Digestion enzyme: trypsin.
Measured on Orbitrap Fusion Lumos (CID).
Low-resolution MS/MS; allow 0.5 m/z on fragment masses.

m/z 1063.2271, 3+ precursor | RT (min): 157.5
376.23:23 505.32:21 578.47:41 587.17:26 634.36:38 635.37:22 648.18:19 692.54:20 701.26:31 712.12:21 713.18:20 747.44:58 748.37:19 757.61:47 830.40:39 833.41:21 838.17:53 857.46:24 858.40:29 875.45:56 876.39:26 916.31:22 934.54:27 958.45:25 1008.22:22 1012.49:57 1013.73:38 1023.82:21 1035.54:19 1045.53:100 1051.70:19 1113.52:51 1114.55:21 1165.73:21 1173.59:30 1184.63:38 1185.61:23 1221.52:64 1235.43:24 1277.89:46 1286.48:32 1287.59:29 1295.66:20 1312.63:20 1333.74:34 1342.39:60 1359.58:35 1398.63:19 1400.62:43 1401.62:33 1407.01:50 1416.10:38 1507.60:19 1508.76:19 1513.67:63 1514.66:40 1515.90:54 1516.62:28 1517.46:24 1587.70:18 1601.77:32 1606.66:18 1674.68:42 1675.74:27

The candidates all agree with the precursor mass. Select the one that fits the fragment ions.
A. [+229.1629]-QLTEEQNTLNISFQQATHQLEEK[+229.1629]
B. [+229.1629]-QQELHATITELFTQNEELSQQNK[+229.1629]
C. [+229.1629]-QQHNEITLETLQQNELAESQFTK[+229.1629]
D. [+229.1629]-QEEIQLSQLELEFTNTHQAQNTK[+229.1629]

A - [+229.1629]-QLTEEQNTLNISFQQATHQLEEK[+229.1629]. b and y ions matched in the spectrum: 26 for A, 7 for B, 5 for C and 10 for D.

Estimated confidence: very high
Assigned peaks: 376.23 y1, 505.32 y2, 634.36 y3, 747.44 y4, 875.45 y5, 1012.49 y6, 1113.52 y7, 1184.63 y8, 1312.63 y9, 1587.70 y11, 1674.68 y12, 838.17 y12++, 1008.22 y15++, 1359.58 y21++, 1416.10 y22++, 701.26 b4, 830.40 b5, 958.45 b6, 1173.59 b8, 1286.48 b9, 1400.62 b10, 1513.67 b11, 757.61 b11++, 1221.52 b19++, 1277.89 b20++, 1342.39 b21++, 857.46 y5-H2O, 858.40 y5-NH3, 1295.66 y9-NH3, 748.37 y4 13C, 876.39 y5 13C, 1114.55 y7 13C, 1185.61 y8 13C, 1287.59 b9 13C, 1401.62 b10 13C, 1514.66 b11 13C, 1675.74 y12 13C